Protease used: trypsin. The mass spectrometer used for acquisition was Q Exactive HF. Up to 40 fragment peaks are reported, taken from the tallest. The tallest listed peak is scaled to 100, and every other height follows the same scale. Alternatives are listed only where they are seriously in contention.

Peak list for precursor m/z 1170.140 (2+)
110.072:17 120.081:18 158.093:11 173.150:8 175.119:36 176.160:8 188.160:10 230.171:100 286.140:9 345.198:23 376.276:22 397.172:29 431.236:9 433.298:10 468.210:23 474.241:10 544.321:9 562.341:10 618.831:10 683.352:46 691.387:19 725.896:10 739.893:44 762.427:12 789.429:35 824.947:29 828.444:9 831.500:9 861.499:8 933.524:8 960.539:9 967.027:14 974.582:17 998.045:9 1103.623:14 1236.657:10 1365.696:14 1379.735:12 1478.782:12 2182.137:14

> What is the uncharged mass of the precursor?
Multiplying (m/z − 1.00728) by 2 gives a neutral mass of 2338.265 Da.

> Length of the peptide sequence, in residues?
It contains 15 residues.

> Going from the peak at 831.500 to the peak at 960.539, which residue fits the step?
gap=129.039; residue=glutamate (E); residue mass=129.043

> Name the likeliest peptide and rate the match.
(tmt)-DEK(tmt)EFEELVAFIQQR
Posterior probability: 0.99

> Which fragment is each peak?
175.119: y1 | 431.236: y3 | 544.321: y4 | 691.387: y5 | 762.427: y6 | 861.499: y7 | 974.582: y8 | 1103.623: y9 | 1379.735: y11 | 933.524: y13 2+ | 998.045: y14 2+ | 345.198: b1 | 474.241: b2 | 831.500: b3 | 960.539: b4 | 1236.657: b6 | 1365.696: b7 | 683.352: b7 2+ | 1478.782: b8 | 739.893: b8 2+ | 789.429: b9 2+ | 824.947: b10 2+ | 158.093: y1-NH3 | 120.081: imm(F) | 230.171: cleaved tag